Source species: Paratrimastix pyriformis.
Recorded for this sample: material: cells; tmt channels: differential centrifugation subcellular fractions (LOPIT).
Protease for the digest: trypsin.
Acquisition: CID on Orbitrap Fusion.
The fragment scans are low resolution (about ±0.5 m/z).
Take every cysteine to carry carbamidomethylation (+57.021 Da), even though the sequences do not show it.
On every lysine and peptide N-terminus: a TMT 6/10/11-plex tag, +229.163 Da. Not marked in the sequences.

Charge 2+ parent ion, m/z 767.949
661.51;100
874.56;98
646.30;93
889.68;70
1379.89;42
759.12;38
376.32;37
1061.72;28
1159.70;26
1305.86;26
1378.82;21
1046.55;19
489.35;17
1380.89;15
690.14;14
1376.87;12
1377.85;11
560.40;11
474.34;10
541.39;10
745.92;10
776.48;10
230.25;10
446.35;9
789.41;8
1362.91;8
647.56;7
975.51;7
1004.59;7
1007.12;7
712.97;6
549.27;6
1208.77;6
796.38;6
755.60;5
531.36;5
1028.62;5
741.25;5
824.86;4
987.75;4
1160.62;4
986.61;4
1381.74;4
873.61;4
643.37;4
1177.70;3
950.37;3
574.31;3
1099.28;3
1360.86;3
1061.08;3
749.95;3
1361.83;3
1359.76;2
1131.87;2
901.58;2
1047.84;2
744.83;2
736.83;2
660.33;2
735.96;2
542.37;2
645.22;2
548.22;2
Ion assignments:
mz,ion
376.32,y1
489.35,y2
560.40,y3
661.51,y4
776.48,y5
889.68,y6
1004.59,y7
1061.72,y8
1208.77,y9
474.34,b2
531.36,b3
646.30,b4
874.56,b6
975.51,b7
1046.55,b8
1159.70,b9
643.37,y4-18
986.61,y7-18
1028.62,b8-18
446.35,a2
759.12,prec-18^2
1160.62,b9 iso1
Likeliest peptide: PFGDLDTAIK
Match confidence: 99%
Modifications: only the fixed ones
Formula: C65[13C]8H117N13[15N]2O20
Calculated monoisotopic mass: 1533.8808 Da
Explained intensity: 67%
Bonds covered: 9 of 9
Protein: dihydropyrimidine dehydrogenase (NADP(+)) (PAPYR_2780, A0ABQ8UP25)
Position in protein: 974-983